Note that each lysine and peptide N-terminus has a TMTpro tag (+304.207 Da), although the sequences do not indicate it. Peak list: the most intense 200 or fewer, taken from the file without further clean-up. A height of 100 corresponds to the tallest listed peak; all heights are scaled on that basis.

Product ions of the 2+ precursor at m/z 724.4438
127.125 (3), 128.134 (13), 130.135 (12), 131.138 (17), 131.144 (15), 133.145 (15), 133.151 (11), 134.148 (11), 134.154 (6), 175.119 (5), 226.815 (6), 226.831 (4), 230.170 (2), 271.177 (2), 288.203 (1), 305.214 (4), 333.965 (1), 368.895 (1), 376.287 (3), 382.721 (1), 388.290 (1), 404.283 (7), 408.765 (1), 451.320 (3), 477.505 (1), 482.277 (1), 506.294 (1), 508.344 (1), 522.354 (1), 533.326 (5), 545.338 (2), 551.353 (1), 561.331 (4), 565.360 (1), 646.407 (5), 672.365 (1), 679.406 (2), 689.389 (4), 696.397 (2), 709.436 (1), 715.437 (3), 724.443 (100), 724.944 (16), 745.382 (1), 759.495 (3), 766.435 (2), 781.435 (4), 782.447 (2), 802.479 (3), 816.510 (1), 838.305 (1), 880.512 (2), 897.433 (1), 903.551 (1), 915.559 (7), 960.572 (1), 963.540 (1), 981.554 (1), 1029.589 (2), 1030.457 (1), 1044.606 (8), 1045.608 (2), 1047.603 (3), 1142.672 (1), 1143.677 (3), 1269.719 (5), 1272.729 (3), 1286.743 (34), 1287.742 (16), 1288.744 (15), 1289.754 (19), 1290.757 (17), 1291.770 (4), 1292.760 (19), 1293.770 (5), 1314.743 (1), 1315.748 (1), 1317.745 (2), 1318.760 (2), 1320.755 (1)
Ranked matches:
1. VQ[Deamidated]LLGSGSILR [0.99]
PTMs: deamidation on Q2
Calculated monoisotopic mass: 1446.8731 Da
Bonds covered: 10 of 10
Measured neutral mass: 1446.873 Da
Order not shown by the fragments: none
Peak assignments:
mz,ion
724.443,prec^2
131.138,tag reporter
724.944,prec^2 13C
131.144,tag reporter
133.145,tag reporter
128.134,tag reporter
130.135,tag reporter
133.151,tag reporter
134.148,tag reporter
1044.606,y(10)
404.283,b(1)
915.559,y(9)
134.154,tag reporter
175.119,y(1)
533.326,b(2)
646.407,b(3)
305.214,whole tag
689.389,y(7)
127.125,tag reporter
1047.603,b(8)
376.287,a(1)
802.479,y(8)
759.495,b(4)
715.437,prec-H2O^2
271.177,y(2)-NH3
1029.589,b(8)-H2O
1045.608,y(10) 13C
545.338,y(5)
288.203,y(2)
960.572,b(7)
816.510,b(5)
903.551,b(6)
1142.672,b(9)-H2O
672.365,y(7)-NH3

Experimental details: Proteolysis: trypsin. For these measurements the instrument was Orbitrap Fusion Lumos.